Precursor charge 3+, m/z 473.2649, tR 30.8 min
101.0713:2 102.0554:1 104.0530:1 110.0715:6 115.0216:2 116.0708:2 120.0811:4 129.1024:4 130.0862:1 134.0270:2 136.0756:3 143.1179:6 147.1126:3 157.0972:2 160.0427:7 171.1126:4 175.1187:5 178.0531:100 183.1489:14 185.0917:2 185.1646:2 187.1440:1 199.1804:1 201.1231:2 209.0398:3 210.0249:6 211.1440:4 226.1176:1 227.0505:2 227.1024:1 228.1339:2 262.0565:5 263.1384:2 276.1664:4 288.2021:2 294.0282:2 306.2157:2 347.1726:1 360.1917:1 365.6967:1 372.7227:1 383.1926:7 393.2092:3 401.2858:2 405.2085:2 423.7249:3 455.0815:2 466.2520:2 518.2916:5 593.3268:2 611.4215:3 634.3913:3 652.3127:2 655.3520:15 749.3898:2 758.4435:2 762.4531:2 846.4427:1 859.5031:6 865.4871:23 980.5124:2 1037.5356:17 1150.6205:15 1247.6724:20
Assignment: VAPLGDPIHIETR, 0.99
Molecular formula: C63H104N18O19 | Intensity explained: 37% | Neutral mass: 1416.773 Da | Stretches of unproven order: V1-A2, P7-I8
Ions assigned: y(1) = 175.1187 | y(2) = 276.1664 | y(3) = 405.2085 | y(4) = 518.2916 | y(5) = 655.3520 | y(7) = 865.4871 | y(8) = 980.5124 | y(9) = 1037.5356 | y(10) = 1150.6205 | y(11) = 1247.6724 | b(2) = 171.1126 | a(2) = 143.1179 | internal PLGD = 383.1926 | internal PLGDPI = 593.3268 | Imm-E = 102.0554 | Imm-H = 110.0715

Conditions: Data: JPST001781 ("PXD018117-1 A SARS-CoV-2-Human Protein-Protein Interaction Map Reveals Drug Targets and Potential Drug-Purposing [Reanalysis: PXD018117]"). Affinity-purification mass spectrometry was used to map physical interactions between 26 SARS-CoV-2 proteins, used as baits, and human host proteins in cultured human cells, to find druggable host factors. Protease: trypsin. Recorded on Q Exactive Plus.